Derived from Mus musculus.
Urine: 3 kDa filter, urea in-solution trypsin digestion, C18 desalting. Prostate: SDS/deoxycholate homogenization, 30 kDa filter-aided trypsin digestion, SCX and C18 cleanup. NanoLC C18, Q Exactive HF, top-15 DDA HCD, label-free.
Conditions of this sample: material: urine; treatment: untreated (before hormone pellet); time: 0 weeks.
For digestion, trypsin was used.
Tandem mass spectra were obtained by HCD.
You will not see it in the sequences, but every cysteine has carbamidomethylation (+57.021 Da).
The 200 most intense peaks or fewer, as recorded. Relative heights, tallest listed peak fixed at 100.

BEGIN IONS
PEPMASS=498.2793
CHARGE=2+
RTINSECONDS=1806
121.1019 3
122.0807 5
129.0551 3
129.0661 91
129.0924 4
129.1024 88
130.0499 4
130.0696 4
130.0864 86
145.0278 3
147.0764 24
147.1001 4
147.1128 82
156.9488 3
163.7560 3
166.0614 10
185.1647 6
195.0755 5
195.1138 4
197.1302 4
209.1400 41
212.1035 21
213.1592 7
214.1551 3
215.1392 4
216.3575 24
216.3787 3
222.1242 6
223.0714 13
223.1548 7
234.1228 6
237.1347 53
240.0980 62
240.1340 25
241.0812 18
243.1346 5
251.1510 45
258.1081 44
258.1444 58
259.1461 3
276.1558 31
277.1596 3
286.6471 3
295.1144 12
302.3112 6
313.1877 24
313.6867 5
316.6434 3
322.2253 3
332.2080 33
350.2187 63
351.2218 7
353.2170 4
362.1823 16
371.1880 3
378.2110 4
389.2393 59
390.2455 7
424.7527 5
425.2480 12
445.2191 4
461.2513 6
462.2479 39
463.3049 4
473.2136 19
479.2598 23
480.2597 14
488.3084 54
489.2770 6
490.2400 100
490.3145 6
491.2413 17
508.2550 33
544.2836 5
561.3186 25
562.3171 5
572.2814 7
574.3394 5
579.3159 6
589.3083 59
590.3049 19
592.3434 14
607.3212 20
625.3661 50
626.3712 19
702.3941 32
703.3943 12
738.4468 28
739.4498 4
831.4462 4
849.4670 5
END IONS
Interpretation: EQIHVLEK [very strong, 99%]
PTMs: none; Calculated monoisotopic mass: 994.5447 Da; Backbone bonds with an ion: 6 of 7; Precursor neutral mass: 994.544 Da; Stretches of unproven order: E1-Q2
Identified fragments: 490.24 = b4-H2O, 129.10 = y1-H2O, 130.09 = y1-NH3, 147.11 = y1, 350.22 = internal IHV, 240.10 = b2-H2O, 589.31 = b5-H2O, 389.24 = y3, 258.14 = y2-H2O, 488.31 = y4, 237.13 = internal HV, 625.37 = y5, 251.15 = internal IH, 258.11 = b2, 209.14 = internal HV-CO, 508.26 = b4, 702.39 = b6-H2O, 276.16 = y2, 738.45 = y6, 313.19 = y5 2+, 479.26 = internal HVLE, 607.32 = b5, 626.37 = y5 isotope, 241.08 = b2-NH3, 491.24 = b4-H2O isotope, 480.26 = a4, 425.25 = y7-NH3 2+, 703.39 = b6-H2O isotope, 213.16 = internal VL, 390.25 = y3 isotope, 223.15 = internal IH-CO, 351.22 = internal IHV isotope, 185.16 = internal VL-CO, 489.28 = parent-H2O 2+, 313.69 = y5 2+ isotope, 243.13 = internal LE, 424.75 = y7-H2O 2+, 463.30 = internal IHVL, 739.45 = y6 isotope, 215.14 = internal LE-CO, 259.15 = y2-H2O isotope, 277.16 = y2 isotope, 371.19 = b3